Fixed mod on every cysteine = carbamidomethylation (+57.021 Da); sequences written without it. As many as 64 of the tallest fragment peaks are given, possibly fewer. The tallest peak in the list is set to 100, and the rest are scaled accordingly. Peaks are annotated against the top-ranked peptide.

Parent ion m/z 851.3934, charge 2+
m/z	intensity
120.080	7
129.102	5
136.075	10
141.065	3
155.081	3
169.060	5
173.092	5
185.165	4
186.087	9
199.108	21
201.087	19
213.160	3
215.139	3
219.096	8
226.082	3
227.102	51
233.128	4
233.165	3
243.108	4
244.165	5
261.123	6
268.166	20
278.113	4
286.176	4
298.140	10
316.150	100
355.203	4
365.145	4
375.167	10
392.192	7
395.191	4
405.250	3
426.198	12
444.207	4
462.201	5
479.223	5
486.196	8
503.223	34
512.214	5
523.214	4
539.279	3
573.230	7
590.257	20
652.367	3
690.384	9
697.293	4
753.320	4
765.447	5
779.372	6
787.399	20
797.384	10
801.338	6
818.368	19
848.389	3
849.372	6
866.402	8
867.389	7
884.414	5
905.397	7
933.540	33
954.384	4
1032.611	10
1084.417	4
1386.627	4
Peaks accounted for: immonium F (120.080), immonium Y (136.075), b2-H2O (155.081), b2 (173.092), PE-CO internal (199.108), y2-H2O (201.087), TI internal (215.139), y2 (219.096), PE internal (227.102), PY-CO internal (233.128), NQ internal (243.108), PY internal (261.123), b3-H2O (268.166), NY internal (278.113), b3 (286.176), y3-H2O (298.140), y3 (316.150), SNY internal (365.145), PYN internal (375.167), y4-H2O (426.198), y4 (444.207), NYSP internal (462.201), PYNQ internal (503.223), FSNY internal (512.214), b7-H2O (779.372), b7 (797.384), y7-NH3 (801.338), y7 (818.368), b8-H2O (866.402), b8-NH3 (867.389), b8 (884.414), y8 (905.397), b12 (1386.627)
ID: ATIFSNYSPYNQPEA
Estimated probability: 99%
Could also be: none
Modified residues: none | Elemental formula: C77H108N18O26 | Mass error: +2.4 ppm | Protein: Amine oxidase domain-containing protein (SMACR_02507, A0A8S8ZV60)

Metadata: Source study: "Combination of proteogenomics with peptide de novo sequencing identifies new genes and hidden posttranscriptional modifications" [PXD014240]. The sample derives from Sordaria macrospora. Sample details: strain: R19027 (wild type); genotype: wild type; genome: PRJNA391581; material: mycelium; time: 7 days; medium: BMM liquid medium; method: trypsin digestion, pH 8. The protease here was trypsin.